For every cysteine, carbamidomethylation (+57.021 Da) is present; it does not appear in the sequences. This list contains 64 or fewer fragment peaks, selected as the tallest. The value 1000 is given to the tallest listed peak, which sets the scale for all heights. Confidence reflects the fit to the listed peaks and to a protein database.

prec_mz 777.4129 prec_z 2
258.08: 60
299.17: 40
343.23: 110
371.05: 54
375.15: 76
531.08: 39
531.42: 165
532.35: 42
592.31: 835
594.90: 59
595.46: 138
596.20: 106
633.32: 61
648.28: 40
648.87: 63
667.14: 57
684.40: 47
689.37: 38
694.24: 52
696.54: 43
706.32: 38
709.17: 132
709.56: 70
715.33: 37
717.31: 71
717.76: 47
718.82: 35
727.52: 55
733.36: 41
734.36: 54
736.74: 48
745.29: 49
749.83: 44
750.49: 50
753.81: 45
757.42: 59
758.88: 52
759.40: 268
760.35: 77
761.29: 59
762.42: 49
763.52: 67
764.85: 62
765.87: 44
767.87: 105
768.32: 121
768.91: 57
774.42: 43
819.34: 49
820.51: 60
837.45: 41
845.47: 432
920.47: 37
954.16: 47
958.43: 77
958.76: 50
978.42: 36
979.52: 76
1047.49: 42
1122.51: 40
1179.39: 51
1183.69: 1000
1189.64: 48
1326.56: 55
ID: GEALPQIAGGEGVTVR, confident, 99%
Mods: none
Theoretical neutral mass: 1552.8209 Da
Share of listed intensity explained: 57%
Observed mass: 1552.811 Da
Stretches of unproven order: G1-A3, P5-Q6, G10-E11, G12-V13, T14-R16
Peak identities: 258.08 b3, 343.23 a4, 371.05 b4, 375.15 y3, 531.42 y5, 532.35 y5 isotope, 592.31 y12^2+, 596.20 b6, 709.17 b7, 717.31 y7, 757.42 y8-NH3, 768.32 p-H2O^2+, 774.42 y8, 819.34 b9-H2O, 820.51 b9-NH3, 837.45 b9, 845.47 y9, 958.43 y10, 1183.69 y12

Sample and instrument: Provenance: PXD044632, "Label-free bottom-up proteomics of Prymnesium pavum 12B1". The origin of the sample is Prymnesium parvum. Recorded for this sample: strain: 12B1; material: lyophilized cell pellet; extract: tryptic peptides (urea/SDS lysate). Enzyme: trypsin. Tandem mass spectra were obtained on Orbitrap Fusion by means of CID fragmentation. MS2 resolution: low (0.5 m/z tolerance).